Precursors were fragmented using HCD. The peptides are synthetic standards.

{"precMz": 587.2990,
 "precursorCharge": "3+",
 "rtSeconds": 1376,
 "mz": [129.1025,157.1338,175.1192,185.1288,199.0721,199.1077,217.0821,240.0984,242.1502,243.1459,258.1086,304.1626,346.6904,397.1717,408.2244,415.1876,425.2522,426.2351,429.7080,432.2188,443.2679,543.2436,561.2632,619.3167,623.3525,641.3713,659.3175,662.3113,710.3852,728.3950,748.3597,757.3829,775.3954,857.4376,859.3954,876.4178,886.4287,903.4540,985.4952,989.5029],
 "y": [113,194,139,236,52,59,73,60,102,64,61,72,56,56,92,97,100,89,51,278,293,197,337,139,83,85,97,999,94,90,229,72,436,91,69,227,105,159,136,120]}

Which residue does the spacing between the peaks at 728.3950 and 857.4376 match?
The gap is 129.0426, which matches glutamate (E), residue mass 129.0426.

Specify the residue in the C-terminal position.
Arginine, i.e. R.

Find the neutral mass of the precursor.
Multiplying (m/z − 1.00728) by 3 gives a neutral mass of 1758.875 Da.

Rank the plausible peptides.
1. KNSIPTSEQLTEQER, probability 0.99

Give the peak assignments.
ion	m/z
y1+	175.12
y2+	304.16
y3+	432.22
y4+	561.26
y5+	662.31
y6+	775.40
y7+	903.45
y11++	659.32
b2+	243.15
b7+	728.40
b8+	857.44
b9+	985.50
y6-H2O+	757.38
y7-NH3+	886.43
b4-H2O+	425.25
b4-NH3+	426.24
b6-H2O+	623.35
b7-H2O+	710.39
internal SE-H2O	199.07
internal PT	199.11
internal SE	217.08
internal EQ-H2O	240.10
internal QL	242.15
internal EQ	258.11
internal PTSEQ	543.24

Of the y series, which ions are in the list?
y1, y2, y3, y4, y5, y6, y7 and y11.

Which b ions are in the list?
b2, b7, b8 and b9.

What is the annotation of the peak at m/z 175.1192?
m/z 175.1192, ion y1+, the last residue (R), charge 1+.